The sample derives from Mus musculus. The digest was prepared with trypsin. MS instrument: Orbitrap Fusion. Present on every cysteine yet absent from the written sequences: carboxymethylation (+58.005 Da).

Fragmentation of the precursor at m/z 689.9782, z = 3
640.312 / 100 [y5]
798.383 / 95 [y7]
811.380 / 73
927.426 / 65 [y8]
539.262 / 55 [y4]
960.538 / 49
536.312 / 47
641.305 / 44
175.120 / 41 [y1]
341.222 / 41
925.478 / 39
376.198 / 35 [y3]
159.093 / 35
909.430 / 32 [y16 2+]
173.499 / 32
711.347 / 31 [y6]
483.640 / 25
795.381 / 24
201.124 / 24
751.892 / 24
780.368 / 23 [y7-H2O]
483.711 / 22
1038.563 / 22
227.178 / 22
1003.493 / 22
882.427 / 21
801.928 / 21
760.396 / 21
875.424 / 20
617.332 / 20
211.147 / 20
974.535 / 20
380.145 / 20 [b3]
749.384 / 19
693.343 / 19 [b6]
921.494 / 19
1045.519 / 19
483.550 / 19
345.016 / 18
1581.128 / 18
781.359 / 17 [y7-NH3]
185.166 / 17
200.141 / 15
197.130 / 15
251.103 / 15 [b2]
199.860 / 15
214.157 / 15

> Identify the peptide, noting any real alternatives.
YSESLLCSSLESATYSNR
Confidence: almost certain
Competing matches: n/a

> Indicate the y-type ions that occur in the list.
y1, y3, y4, y5, y6, y7, y8 and y16.